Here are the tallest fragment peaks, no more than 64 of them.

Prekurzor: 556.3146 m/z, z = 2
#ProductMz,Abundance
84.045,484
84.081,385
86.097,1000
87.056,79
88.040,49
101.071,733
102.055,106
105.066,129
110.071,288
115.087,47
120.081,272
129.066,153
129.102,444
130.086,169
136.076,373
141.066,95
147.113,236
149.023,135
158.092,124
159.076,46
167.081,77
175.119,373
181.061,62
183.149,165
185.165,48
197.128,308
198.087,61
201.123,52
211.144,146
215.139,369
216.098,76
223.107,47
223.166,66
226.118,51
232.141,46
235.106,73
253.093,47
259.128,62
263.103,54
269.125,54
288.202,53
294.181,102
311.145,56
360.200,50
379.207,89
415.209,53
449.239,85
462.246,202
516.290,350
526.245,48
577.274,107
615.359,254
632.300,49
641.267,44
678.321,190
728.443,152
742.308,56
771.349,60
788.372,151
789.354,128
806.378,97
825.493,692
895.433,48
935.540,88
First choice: ASQPLVGVQGR, high, 99%
Calculated monoisotopic mass: 1110.6146 Da
Matched intensity: 41%
Backbone bonds with an ion: 8 of 10
From protein: Phosphatidylinositol-3-phosphatase (A0A3Q0KII4)
Position in protein: 235-245
Organism: Schistosoma mansoni
Precursor neutral mass: 1110.615 Da
Order taken from the database: A1-S2, G7-V8
Annotation: immonium Q-NH3 at 84.045, immonium L/I at 86.097, immonium Q at 101.071, b2-H2O at 141.066, y1-NH3 at 158.092, b2 at 159.076, y1 at 175.119, y2 at 232.141, b3-H2O at 269.125, y3 at 360.200, y5 at 516.290, y6 at 615.359, y7 at 728.443, y8 at 825.493

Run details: This sample is of Schistosoma mansoni origin. Conditions of this sample: material: male head; time: adult, 45 days after mouse infection; sex: male. Protease: trypsin.